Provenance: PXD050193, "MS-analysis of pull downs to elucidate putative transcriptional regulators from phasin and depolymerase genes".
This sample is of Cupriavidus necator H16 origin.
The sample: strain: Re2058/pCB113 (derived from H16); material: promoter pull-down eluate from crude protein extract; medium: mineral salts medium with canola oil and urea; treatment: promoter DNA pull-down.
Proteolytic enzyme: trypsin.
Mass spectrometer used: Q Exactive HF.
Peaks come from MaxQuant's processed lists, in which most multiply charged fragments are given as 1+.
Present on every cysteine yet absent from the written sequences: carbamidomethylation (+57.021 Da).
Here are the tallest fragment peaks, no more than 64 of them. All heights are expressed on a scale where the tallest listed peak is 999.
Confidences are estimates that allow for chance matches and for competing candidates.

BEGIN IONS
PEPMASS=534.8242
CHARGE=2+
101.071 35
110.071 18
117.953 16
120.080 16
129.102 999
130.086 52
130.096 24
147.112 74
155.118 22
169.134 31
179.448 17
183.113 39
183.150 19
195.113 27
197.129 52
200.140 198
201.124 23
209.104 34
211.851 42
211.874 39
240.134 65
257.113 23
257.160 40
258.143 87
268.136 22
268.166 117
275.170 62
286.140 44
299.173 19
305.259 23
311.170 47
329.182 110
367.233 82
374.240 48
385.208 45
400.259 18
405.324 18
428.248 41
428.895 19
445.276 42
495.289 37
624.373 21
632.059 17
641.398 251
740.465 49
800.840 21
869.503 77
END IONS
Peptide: AKEVPVAVQK
Confidence: 99%
Not ruled out: none
Modified residues: none
Molecular formula: C48H85N13O14
Error: -0.0 ppm
Backbone bonds with an ion: 7 of 9
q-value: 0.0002
Protein match: Small ribosomal subunit protein uS5 (rpsE, Q0K636)
Residues: 59-68
Protein's organism: Cupriavidus necator
Residues the ladder does not order: A1-K2, P5-V6
Peak assignments: 101.071 immonium Q, 129.102 y1-H2O+, 130.086 y1-NH3+, 147.112 y1+, 183.113 b2-NH3+, 200.140 b2+, 257.160 y2-H2O+, 258.143 y2-NH3+, 268.166 int(PVA), 275.170 y2+, 299.173 int(AVQ), 311.170 b3-H2O+, 329.182 b3+, 367.233 int(VPVA), 374.240 y3+, 428.248 b4+, 445.276 y4+, 495.289 int(PVAVQ), 624.373 b6+, 641.398 y6+, 740.465 y7+, 869.503 y8+